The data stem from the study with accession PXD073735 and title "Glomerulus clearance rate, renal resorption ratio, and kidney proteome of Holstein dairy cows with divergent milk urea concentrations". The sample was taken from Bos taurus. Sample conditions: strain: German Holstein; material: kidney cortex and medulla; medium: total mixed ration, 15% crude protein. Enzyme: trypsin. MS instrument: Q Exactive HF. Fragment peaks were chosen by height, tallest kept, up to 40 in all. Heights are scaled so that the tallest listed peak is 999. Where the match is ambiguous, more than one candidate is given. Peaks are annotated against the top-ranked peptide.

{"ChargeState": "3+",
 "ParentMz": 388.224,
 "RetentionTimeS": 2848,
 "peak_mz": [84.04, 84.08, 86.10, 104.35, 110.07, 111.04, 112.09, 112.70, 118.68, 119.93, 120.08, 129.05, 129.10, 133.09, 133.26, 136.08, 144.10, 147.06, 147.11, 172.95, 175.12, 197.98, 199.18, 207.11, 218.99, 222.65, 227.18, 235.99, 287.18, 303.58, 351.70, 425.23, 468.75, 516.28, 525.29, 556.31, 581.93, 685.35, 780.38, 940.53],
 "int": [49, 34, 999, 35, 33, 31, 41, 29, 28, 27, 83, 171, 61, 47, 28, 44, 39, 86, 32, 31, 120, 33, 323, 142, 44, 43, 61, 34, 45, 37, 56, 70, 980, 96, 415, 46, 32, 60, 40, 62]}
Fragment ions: 84.04 = Imm-E-H2O | 86.10 = Imm-L/I | 112.09 = Imm-R-NH3 | 120.08 = Imm-F | 175.12 = y1 | 199.18 = a2 | 222.65 = y3++ | 227.18 = b2 | 287.18 = y4++ | 351.70 = y5++ | 425.23 = y6++ | 468.75 = y7++ | 516.28 = y8-H2O++ | 525.29 = y8++ | 556.31 = y4-NH3 | 685.35 = y5-NH3
Candidate: LLSFEELRR, 99%
PTMs: none
Theoretical neutral mass: 1161.6506 Da
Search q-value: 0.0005
From protein: Eukaryotic translation initiation factor 4 gamma 1 (EIF4G1, F1MX04)
Organism: Bos taurus